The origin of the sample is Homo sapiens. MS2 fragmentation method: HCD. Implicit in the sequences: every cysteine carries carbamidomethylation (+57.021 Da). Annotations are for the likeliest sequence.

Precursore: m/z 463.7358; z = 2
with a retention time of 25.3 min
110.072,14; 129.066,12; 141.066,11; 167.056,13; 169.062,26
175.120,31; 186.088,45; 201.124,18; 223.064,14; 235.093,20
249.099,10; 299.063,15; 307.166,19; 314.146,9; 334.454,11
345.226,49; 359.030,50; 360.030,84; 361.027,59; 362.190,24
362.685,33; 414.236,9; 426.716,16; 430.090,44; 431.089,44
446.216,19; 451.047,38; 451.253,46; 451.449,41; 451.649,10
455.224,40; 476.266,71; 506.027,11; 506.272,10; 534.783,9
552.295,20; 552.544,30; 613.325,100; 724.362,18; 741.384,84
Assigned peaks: 175.120 y1; 345.226 y3; 476.266 y4; 613.325 y5; 307.166 y5(2+); 741.384 y6; 186.088 b2; 314.146 b3; 724.362 y6-NH3; 362.685 y6-NH3(2+); 426.716 y7-NH3(2+); 169.062 b2-NH3; 455.224 precursor-NH3(2+); 110.072 immonium H
Hits:
1) GQQHMGIR [99%]
Molecular formula: C37H63N15O11S | Precursor error: +2.0 ppm | Measured neutral mass: 925.457 Da | Order taken from the database: G1-Q2, G6-I7